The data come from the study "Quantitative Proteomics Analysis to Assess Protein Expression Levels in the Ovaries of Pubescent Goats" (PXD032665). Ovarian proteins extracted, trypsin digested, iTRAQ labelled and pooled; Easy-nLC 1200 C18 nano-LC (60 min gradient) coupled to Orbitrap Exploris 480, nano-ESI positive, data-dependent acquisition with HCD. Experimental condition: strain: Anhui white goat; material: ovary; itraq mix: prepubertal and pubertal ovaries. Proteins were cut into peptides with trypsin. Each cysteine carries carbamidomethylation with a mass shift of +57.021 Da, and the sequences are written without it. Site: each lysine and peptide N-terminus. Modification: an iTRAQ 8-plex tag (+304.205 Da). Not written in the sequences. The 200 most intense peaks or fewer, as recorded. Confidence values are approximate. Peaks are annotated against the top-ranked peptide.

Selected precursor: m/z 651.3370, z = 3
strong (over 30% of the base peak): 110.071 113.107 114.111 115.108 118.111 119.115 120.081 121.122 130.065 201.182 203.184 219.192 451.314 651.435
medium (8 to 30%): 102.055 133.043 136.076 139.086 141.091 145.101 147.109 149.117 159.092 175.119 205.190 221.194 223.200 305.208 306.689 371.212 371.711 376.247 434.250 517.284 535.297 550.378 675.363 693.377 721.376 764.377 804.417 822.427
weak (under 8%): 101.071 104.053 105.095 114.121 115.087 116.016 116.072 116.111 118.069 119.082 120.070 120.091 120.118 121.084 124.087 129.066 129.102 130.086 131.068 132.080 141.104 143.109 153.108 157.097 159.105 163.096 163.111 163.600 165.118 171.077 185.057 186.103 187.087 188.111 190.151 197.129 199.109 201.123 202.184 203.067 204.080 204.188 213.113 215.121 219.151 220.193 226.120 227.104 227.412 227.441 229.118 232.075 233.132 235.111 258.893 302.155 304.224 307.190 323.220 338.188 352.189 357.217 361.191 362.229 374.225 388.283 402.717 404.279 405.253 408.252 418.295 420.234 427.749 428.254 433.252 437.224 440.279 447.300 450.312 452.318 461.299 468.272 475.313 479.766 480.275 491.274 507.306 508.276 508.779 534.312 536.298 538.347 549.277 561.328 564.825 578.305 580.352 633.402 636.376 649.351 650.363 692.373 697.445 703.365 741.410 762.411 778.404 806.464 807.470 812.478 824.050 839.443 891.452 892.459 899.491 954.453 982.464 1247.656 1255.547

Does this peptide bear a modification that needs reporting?
No, nothing to report.

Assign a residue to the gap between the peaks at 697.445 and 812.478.
With a residue mass of 115.027, aspartate (D) matches the gap of 115.033.

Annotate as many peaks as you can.
tag reporter at 113.107, tag reporter at 121.122, tag reporter at 119.115, tag reporter at 118.111, tag reporter at 114.111, tag reporter at 115.108, y1 at 451.314, b1 at 434.250, imm. W at 159.092, b2 at 535.297, cleaved tag at 305.208, imm. C(cam) at 133.043, y2 at 550.378, b3 at 721.376, b2-H2O at 517.284, b4 at 822.427, a3 at 693.377, imm. E at 102.055, b4-H2O at 804.417, y1 13C at 452.318, b8 at 1255.547, tag reporter at 114.121, y5 at 899.491, b3-H2O at 703.365, a2 at 507.306, a5 at 954.453, y4 at 812.478, tag reporter at 120.118, tag reporter at 116.111, y3 at 697.445, b5 at 982.464, b2 13C at 536.298

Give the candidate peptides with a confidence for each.
ETWTCASDFVK
ID confidence: very high

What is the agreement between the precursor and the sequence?
Using the theoretical m/z of 651.3396, one obtains an error of -4.0 ppm.

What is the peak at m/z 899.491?
The peak at m/z 899.491 is y5: the last 5 residues (SDFVK), charge 1+.

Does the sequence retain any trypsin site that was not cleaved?
No, none.